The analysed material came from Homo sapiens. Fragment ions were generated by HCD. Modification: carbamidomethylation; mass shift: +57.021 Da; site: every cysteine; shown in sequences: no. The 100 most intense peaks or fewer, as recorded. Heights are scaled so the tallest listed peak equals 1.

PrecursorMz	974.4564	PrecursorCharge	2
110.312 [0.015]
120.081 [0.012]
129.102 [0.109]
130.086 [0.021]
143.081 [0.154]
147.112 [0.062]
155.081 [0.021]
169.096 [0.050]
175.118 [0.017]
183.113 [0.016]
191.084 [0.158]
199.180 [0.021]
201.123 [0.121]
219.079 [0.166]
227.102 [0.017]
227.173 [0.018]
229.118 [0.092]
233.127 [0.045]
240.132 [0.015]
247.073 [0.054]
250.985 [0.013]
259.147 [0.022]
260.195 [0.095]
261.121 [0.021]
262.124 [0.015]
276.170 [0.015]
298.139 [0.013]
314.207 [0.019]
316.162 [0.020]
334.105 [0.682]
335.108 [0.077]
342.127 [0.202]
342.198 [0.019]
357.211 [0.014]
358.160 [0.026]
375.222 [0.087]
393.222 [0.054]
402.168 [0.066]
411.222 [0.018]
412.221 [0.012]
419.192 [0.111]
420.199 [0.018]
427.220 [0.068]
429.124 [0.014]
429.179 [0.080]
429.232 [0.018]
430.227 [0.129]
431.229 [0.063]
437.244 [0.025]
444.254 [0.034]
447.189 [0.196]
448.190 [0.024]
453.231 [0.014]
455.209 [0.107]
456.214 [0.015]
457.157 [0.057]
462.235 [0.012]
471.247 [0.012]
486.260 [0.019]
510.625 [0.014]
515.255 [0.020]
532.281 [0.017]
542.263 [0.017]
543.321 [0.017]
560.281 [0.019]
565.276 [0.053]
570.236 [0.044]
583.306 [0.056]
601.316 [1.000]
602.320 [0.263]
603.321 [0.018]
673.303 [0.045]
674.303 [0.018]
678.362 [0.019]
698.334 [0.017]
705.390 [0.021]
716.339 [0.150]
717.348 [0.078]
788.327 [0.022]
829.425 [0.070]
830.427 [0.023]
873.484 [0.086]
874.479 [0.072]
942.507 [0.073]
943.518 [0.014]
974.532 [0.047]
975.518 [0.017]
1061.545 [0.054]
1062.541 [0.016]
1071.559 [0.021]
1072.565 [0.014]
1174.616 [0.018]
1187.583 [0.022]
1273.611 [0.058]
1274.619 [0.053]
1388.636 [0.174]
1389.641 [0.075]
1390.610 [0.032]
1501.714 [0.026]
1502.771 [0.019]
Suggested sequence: SMDLIDSDELLDPEDLK
Confidence in the match: confident
Matched intensity: 74%
Cleavages seen: 13 of 16
Organism: Homo sapiens
Measured neutral mass: 1946.898 Da
Order taken from the database: S1-M2, S7-D8, P13-E14
Fragment assignments: y1 (147.112), y2 (260.195), y3 (375.222), y5 (601.316), y6 (716.339), y7 (829.425), y8 (942.507), y9 (1071.559), y11 (1273.611), y12 (1388.636), y13 (1501.714), b2 (219.079), b3 (334.105), b4 (447.189), y1-H2O (129.102), y1-NH3 (130.086), y3-H2O (357.211), y5-H2O (583.306), y6-H2O (698.334), b4-H2O (429.179), b5-H2O (542.263), a2 (191.084), a4 (419.192), internal LI-CO (199.180), internal DL-CO (201.123), internal PE (227.102), internal LI (227.173), internal DL (229.118), internal MD (247.073), internal DPE (342.127), internal DEL (358.160), internal LIDS (429.232), internal LDPE (455.209), internal DPED (457.157), b3 13C (335.108), a4 13C (420.199), b4 13C (448.190), internal LDPE 13C (456.214), y5 13C (602.320), y5 13C2 (603.321), y6 13C (717.348), y7 13C (830.427), y8 13C (943.518), y9 13C (1072.565), y11 13C (1274.619), y12 13C (1389.641)